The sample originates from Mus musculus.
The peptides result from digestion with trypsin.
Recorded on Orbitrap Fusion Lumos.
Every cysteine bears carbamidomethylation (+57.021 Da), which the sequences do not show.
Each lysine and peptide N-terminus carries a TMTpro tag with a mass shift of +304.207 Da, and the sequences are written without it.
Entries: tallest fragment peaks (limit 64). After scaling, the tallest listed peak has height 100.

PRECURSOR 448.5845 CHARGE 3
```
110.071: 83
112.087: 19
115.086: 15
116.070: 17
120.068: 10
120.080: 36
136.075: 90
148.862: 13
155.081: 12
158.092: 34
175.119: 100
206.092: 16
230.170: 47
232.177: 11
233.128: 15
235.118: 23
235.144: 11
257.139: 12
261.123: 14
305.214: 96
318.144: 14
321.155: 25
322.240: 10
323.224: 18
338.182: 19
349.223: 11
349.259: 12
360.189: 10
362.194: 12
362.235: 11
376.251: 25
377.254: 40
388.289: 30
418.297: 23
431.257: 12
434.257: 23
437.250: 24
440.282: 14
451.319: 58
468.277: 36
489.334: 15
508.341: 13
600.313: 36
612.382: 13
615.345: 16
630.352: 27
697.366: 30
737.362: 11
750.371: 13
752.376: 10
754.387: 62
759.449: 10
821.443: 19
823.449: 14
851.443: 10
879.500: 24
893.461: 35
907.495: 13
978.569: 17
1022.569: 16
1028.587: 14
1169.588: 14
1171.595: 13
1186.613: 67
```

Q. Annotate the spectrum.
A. [(112.09, "imm. R-NH3"), (136.08, "imm. Y"), (158.09, "y1-NH3+"), (175.12, "y1+"), (233.13, "y5+++"), (305.21, "tag ion"), (318.14, "int GPY"), (321.16, "y2-NH3+"), (338.18, "y2+"), (360.19, "int PYV"), (434.26, "b1+"), (437.25, "y3+"), (600.31, "y4+"), (630.35, "b3-NH3+"), (697.37, "y5+"), (737.36, "y6-NH3+"), (754.39, "y6+"), (879.50, "a5+"), (893.46, "y7-NH3+"), (907.50, "b5+")]

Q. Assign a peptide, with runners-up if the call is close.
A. ERGPYVYR
Reliability: high